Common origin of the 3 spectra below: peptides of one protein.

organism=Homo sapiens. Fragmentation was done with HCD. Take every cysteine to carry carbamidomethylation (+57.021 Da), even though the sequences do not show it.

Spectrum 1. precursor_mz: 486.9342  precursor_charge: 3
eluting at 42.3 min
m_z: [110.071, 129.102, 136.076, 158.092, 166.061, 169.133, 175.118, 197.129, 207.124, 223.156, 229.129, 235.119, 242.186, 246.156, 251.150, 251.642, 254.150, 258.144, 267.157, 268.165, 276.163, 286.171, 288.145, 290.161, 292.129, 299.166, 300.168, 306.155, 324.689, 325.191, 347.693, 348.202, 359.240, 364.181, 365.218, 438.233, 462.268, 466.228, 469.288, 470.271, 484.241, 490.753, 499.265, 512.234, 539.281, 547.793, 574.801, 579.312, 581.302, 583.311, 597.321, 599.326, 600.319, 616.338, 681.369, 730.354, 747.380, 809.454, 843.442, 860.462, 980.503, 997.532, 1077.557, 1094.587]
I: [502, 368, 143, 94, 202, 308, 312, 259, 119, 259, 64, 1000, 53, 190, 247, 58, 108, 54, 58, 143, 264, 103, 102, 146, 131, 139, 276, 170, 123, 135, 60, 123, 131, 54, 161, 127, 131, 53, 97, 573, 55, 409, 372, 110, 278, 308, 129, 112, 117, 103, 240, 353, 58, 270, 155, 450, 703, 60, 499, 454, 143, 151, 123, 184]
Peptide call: PPVAPHLMEQLAR
Confidence in the match: 99%
Other possibilities: n/a
Explained peaks:
235.119,internal-PH
747.380,y6
470.271,y4-NH3
110.071,imm H
843.442,b8
860.462,y7
730.354,y6-NH3
490.753,y8-NH3++
499.265,y8++
599.326,b6
175.118,y1
169.133,internal-PV-CO
547.793,y9++
539.281,y9-NH3++
300.168,b6++
616.338,y5
197.129,internal-PV
223.156,internal-HL-CO
251.150,internal-HL
246.156,y2
1094.587,y9
306.155,internal-APH
365.218,b4
681.369,y12++
997.532,y8
268.165,internal-PVA
980.503,y8-NH3
462.268,b5
359.240,y3
574.801,y10-NH3++
1077.557,y9-NH3
348.202,internal-PHL
207.124,internal-PH-CO
583.311,y10++
469.288,y4-H2O
158.092,y1-NH3
229.129,y2-NH3

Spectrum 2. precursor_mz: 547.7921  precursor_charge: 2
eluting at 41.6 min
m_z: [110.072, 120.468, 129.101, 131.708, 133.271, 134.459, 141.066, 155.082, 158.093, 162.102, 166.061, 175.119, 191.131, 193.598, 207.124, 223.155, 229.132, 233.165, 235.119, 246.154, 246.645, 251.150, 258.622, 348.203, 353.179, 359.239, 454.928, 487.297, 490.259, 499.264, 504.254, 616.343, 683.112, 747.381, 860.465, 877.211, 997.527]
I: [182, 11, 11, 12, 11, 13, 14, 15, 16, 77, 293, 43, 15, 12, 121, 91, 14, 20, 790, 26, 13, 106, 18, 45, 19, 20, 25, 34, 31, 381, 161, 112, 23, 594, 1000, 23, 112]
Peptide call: PHLMEQLAR
Confidence in the match: 99%
Other possibilities: n/a
Explained peaks:
860.465,y7
235.119,b2
747.381,y6
499.264,y8++
110.072,imm H
207.124,a2
997.527,y8
616.343,y5
251.150,internal-HL
223.155,internal-HL-CO
348.203,b3
175.119,y1
487.297,y4
490.259,y8-H2O++
246.154,y2
359.239,y3
158.093,y1-NH3
229.132,y2-NH3

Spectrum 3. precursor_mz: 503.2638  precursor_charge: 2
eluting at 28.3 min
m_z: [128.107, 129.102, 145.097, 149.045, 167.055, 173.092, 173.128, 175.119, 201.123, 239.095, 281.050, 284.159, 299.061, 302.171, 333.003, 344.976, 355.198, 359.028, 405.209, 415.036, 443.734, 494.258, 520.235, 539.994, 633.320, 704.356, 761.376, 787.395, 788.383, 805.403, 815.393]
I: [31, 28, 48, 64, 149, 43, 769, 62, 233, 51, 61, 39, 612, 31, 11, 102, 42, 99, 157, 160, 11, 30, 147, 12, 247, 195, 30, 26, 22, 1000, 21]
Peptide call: TVTALDTER
Confidence in the match: 99%
Other possibilities: n/a
Explained peaks:
805.403,y7
173.128,a2
633.320,y5
201.123,b2
704.356,y6
405.209,y3
520.235,y4
175.119,y1
145.097,internal-TA-CO
173.092,internal-TA
355.198,b4-H2O
284.159,b3-H2O
302.171,b3
494.258,parent-H2O++
787.395,y7-H2O
788.383,y7-NH3
443.734,y8-H2O++

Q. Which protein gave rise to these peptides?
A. Kelch domain-containing protein 9 (KLHDC9, Q8NEP7).

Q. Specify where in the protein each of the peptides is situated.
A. TVTALDTER (106-114), PPVAPHLMEQLAR (232-244), PHLMEQLAR (236-244).

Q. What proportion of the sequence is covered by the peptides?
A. 6% of the protein: 22 of 349 residues.